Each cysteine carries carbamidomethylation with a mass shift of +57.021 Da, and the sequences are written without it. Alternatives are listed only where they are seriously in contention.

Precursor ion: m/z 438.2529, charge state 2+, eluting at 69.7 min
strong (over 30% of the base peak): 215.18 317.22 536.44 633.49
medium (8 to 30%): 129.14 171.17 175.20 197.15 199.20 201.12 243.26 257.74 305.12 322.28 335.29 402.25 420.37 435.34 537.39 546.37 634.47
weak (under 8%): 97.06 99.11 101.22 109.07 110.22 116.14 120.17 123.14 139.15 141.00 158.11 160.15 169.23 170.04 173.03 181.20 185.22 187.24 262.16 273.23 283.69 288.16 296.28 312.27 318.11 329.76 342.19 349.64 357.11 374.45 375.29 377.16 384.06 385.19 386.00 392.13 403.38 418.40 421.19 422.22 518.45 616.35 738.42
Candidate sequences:
1. EIPTLFR (confident, 99%)
PTMs: none
Monoisotopic mass: 874.4913 Da
Error: -0.0 ppm
Intensity explained: 50%
Cleavages seen: 4 of 6
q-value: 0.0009
From protein: Ribonuclease R (rnr, Q9RXG0)
Fragment annotation: 120.17 (immonium F), 175.20 (y1), 215.18 (a2), 243.26 (b2), 312.27 (a3), 317.22 (y5++), 322.28 (y2 or b3-H2O), 418.40 (y3-NH3), 435.34 (y3), 518.45 (y4-H2O), 536.44 (y4), 537.39 (y4 isotope), 633.49 (y5), 634.47 (y5 isotope)

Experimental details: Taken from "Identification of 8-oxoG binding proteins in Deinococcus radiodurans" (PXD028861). This sample is of Deinococcus radiodurans R1 = ATCC 13939 = DSM 20539 origin. The study searches for proteins in Deinococcus radiodurans that preferentially bind RNA carrying the oxidative lesion 8-oxoG. Whole-cell lysates were pulled down with biotinylated RNA oligonucleotides carrying 8-oxoG or unmodified guanine, and the bound proteins were identified by LC-MS/MS and compared between the two baits. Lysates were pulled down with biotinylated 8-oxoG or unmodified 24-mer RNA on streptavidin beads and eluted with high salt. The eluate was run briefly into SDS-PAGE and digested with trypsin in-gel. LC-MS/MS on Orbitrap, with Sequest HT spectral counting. The sample: strain: R1 (ATCC 13939); material: whole-cell lysate; genotype: wild type; treatment: 8-oxoG-modified RNA bait; medium: TGY; time: harvested at OD600 0.8; extract: RNA affinity pull-down eluate. Enzymatic digestion was performed using trypsin. Precursor fragmentation: HCD. Fragment m/z values are accurate only to about 0.5.